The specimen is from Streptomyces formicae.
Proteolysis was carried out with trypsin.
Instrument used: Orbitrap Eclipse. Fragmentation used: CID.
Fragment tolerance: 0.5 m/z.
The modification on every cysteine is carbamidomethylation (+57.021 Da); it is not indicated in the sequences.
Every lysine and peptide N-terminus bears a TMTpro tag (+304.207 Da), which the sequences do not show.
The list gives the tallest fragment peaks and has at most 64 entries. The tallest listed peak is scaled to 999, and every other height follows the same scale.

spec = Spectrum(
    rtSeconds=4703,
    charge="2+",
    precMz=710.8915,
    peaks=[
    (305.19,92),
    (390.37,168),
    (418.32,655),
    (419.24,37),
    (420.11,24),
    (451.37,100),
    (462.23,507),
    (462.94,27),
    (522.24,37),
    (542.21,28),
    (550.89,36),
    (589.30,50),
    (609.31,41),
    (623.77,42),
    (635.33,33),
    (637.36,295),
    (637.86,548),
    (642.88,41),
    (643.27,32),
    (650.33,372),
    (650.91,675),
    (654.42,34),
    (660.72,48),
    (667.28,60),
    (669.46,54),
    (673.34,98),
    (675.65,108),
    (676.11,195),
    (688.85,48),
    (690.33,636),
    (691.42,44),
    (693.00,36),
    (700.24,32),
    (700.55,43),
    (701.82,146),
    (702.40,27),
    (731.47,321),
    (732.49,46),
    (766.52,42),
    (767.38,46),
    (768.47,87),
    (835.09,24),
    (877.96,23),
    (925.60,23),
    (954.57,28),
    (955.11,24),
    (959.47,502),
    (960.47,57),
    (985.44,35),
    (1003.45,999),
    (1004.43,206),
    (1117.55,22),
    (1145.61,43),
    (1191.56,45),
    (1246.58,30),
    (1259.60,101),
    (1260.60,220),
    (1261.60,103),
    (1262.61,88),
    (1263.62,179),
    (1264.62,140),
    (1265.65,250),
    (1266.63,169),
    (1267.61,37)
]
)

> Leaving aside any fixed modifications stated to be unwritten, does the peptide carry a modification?
No, nothing to report.

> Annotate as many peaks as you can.
y3 at 462.23, y5 at 690.33, y8 at 1003.45, b1 at 418.32, b4 at 731.47, b6 at 959.47, b7 at 1145.61, b8 at 1246.58, y5-NH3 at 673.34, y8-H2O at 985.44, a1 at 390.37, precursor-H2O(2+) at 701.82, b1 13C at 419.24, y5 13C at 691.42, b4 13C at 732.49, b6 13C at 960.47, y8 13C at 1004.43

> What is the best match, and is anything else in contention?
{"IPTDLDWTR": "high, 98%"}

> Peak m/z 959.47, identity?
The peak at m/z 959.47 is the ion b6, which here means the first 6 residues (IPTDLD), charge 1+.

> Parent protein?
DUF397 domain-containing protein (KY5_3832, A0A291QAM1), residues 20 to 28.

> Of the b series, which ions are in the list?
b1, b4, b6, b7 and b8.

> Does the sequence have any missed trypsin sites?
None present.